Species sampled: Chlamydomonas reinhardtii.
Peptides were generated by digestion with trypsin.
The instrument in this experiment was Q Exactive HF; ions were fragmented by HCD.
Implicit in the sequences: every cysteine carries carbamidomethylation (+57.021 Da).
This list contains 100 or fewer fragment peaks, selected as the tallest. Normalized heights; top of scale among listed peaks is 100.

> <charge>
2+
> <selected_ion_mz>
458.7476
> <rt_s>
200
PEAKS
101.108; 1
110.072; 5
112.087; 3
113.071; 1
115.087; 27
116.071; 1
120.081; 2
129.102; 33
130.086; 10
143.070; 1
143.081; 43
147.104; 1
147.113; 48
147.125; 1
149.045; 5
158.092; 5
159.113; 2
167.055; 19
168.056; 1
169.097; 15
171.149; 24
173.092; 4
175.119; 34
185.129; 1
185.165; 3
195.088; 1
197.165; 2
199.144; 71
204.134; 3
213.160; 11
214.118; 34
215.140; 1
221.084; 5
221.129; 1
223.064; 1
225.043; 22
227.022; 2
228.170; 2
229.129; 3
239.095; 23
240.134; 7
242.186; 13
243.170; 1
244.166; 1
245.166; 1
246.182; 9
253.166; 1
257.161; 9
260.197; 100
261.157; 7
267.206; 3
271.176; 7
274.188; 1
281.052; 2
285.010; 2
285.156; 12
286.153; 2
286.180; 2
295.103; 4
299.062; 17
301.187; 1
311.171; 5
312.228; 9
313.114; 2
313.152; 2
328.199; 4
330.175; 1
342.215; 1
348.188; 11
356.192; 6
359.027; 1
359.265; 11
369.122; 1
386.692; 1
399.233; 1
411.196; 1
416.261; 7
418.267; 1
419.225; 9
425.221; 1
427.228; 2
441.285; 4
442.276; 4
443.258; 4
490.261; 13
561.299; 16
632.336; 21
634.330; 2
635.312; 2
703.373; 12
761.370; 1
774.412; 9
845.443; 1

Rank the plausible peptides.
- AAAAAAAASGGK [high]

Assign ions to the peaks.
imm(K)	101.108
a2	115.087
y1-H2O	129.102
y1-NH3	130.086
b2	143.081
y1	147.113
y2	204.134
b3	214.118
a4	257.161
y3	261.157
b4	285.156
a5	328.199
y4-H2O	330.175
y4	348.188
b5	356.192
a6	399.233
y5	419.225
b6	427.228
y6	490.261
y7	561.299
y8	632.336
y9	703.373
y10	774.412
y11	845.443

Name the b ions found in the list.
b2, b3, b4, b5 and b6.